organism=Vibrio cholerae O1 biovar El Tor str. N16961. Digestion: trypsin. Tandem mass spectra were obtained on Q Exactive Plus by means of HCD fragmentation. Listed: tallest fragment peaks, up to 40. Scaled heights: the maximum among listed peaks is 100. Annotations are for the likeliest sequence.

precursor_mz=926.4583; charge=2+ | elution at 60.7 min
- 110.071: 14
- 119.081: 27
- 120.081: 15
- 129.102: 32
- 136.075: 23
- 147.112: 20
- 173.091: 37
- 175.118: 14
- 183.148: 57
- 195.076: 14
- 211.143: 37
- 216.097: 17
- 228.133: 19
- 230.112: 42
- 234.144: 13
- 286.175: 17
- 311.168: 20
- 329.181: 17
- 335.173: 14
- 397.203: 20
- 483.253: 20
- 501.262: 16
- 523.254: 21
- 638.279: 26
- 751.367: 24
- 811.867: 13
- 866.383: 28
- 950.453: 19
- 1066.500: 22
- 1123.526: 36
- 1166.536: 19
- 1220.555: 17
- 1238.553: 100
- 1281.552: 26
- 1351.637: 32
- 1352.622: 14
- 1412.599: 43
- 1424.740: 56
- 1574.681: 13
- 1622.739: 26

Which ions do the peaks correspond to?
- y1-H2O, 129.10
- y1, 147.11
- b2, 173.09
- int(NT), 216.10
- int(IN), 228.13
- b3, 286.18
- int(INT-H2O), 311.17
- int(INT), 329.18
- y3, 335.17
- b5-H2O, 483.25
- b5, 501.26
- y5, 523.25
- y6, 638.28
- y7, 751.37
- y8, 866.38
- y10, 1066.50
- y11, 1123.53
- y12, 1238.55
- y13, 1351.64

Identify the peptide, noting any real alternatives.
TAINTLN[Deamidated]GSIDIDSTMGK
Conf.: 0.99

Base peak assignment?
That's y12 at m/z 1238.553, in other words the last 12 residues (NGSIDIDSTMGK), charge 1+.

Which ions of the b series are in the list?
b2, b3 and b5.